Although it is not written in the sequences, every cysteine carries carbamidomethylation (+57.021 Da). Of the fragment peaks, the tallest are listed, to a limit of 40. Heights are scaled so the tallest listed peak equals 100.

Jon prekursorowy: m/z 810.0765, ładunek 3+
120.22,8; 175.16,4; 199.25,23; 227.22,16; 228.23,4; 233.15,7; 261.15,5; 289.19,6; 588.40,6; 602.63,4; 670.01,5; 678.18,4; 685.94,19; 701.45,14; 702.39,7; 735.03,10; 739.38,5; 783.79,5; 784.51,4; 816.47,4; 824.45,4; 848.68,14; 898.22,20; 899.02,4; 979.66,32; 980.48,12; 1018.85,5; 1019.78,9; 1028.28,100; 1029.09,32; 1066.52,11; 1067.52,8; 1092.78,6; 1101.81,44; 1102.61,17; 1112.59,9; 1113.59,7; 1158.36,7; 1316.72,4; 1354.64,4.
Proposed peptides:
* LIFPYVELDLHSYDLGIENR with a sodium ion in place of a proton (+21.982 Da); the site is not settled, probability 90%
Protein's organism: Homo sapiens
Observed mass: 2427.208 Da
Peak assignments: {"y17++": 1028.28, "y18++": 1101.81, "y16++ or y8": 979.66, "a2": 199.25, "y15++": 898.22, "y17+++": 685.94, "b2": 227.22, "y6": 701.45, "y14++": 848.68, "y9": 1066.52, "y18+++": 735.03, "y17-NH3++": 1019.78, "b9": 1112.59, "y9 M+1": 1067.52, "F immonium": 120.22, "b9 M+1": 1113.59, "y6 M+1": 702.39, "y19++": 1158.36, "y2": 289.19, "y18-H2O++": 1092.78, "y5": 588.40, "y13++": 783.79, "y7": 816.47, "y10++": 602.63, "y1": 175.16, "y11": 1316.72}

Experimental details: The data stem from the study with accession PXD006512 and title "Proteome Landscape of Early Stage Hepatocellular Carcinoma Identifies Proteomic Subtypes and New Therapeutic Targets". The sample originates from Homo sapiens. Proteolytic enzyme: trypsin. The instrument was Orbitrap Fusion, and the fragmentation method was HCD. MS2 resolution: low (0.5 m/z tolerance).